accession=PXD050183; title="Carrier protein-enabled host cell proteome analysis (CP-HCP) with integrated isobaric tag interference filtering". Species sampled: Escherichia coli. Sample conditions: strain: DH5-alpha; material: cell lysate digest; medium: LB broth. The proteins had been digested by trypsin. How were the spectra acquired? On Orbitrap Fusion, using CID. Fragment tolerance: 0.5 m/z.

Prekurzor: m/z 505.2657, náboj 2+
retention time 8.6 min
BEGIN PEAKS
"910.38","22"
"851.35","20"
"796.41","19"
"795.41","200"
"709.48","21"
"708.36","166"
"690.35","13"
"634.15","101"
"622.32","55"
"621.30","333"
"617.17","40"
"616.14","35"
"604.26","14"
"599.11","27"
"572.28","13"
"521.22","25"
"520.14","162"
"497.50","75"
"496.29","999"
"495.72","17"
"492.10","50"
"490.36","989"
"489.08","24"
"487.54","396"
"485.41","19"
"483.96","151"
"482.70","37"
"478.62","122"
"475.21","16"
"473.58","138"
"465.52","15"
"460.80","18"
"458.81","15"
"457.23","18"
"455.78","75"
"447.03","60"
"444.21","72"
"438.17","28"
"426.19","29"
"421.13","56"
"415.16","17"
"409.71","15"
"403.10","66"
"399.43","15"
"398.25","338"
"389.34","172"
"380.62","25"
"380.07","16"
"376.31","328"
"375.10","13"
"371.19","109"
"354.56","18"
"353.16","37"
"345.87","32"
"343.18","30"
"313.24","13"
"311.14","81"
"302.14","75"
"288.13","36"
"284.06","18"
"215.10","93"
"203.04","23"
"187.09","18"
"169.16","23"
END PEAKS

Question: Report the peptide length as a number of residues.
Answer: 7 residues long.

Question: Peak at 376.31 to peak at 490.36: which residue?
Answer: Subtraction gives 114.05, which matches the residue mass of asparagine (N) (114.04).

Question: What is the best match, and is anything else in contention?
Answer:
1. VDSSMNK[TMT6plex], probability 99%

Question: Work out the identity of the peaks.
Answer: b2+ = 215.10 | b3+ = 302.14 | b4-H2O+ = 371.19 | y1+ = 376.31 | y5-H2O++ or b4+ = 389.34 | y5++ = 398.25 | y6++ = 455.78 | y2+ = 490.36 | precursor-H2O++ = 496.29 | b5+ = 520.14 | b5+ M+1 = 521.22 | b6-H2O+ = 616.14 | b6-NH3+ = 617.17 | y3+ = 621.30 | y3+ M+1 = 622.32 | b6+ = 634.15 | y4+ = 708.36 | y4+ M+1 = 709.48 | y5+ = 795.41 | y5+ M+1 = 796.41 | y6+ = 910.38

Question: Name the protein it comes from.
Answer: Osmotically-inducible protein Y (osmY, P0AFH8), residues 43 to 49.

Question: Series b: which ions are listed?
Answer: b2, b3, b5 and b6.